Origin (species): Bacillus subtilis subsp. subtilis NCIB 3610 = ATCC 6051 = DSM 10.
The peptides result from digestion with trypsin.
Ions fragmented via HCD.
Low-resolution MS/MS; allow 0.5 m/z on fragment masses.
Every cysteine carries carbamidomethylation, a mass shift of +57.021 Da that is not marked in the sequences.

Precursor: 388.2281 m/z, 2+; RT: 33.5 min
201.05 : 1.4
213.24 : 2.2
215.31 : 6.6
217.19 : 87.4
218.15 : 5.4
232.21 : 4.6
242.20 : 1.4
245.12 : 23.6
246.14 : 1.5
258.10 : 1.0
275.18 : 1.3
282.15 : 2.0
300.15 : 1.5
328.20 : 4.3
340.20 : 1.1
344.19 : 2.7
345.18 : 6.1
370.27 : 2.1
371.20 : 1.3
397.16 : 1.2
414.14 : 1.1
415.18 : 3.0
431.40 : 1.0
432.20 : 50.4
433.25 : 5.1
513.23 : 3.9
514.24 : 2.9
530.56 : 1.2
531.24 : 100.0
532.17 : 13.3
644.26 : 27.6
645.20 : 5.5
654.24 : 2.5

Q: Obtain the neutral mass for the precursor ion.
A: 774.442 Da, from (m/z − 1.00728) × 2.

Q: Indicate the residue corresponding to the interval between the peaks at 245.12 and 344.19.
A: Delta = 99.07; match: valine (V) (residue mass 99.07).

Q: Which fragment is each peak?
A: {"y2 +GR": 232.21, "y3 +I": 345.18, "y4 +S": 432.20, "y5 +V": 531.24, "y6 +L": 644.26, "b2 +ML": 245.12, "b3 +V": 344.19, "y3-NH3": 328.20, "y4-NH3": 415.18, "y5-H2O": 513.23, "a2": 217.19, "y4 iso1": 433.25, "y5 iso1": 532.17, "y6 iso1": 645.20}

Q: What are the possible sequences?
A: MLVSIGR (0.99)

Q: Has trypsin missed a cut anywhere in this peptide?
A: No, none.

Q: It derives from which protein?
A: Dihydrolipoyl dehydrogenase (bfmBC, P54533), residues 275 to 281.

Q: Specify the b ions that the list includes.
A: b2 and b3.